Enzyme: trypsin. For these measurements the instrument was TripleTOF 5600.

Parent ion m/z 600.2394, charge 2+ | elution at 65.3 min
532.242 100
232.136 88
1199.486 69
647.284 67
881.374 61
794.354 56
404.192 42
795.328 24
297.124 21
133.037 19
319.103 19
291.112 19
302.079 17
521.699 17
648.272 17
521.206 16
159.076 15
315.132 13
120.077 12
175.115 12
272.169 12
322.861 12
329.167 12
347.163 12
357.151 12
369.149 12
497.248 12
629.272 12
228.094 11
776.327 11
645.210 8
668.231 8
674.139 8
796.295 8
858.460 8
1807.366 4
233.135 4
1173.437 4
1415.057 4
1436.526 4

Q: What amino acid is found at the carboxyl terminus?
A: Arginine, written R.

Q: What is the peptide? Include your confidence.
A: {"TGC(+57.02)SFDGAGN(+0.98)GR": "near certain, 98%"}

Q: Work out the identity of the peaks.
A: 232.136 -> y2 +GR | 347.163 -> y3 +N(+0.98) | 404.192 -> y4 +G | 532.242 -> y6 +GA | 647.284 -> y7 +D | 794.354 -> y8 +F | 881.374 -> y9 +S | 521.206 -> y10^2+ +C(+57.02) | 159.076 -> b2 +TG | 319.103 -> b3 +C(+57.02) | 668.231 -> b6 +SFD | 796.295 -> b8 +GA | 629.272 -> y7-H2O | 315.132 -> y7-H2O^2+ | 776.327 -> y8-H2O | 291.112 -> a3

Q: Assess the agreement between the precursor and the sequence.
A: We calculate m/z 600.2409, so the error is -2.5 ppm.

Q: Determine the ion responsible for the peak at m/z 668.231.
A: Peak m/z 668.231 -> b6: the first 6 residues (TGCSFD), charge 1+.

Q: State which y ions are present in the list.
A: y2, y3, y4, y6, y7, y8, y9 and y10.

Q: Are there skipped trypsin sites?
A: Zero missed sites.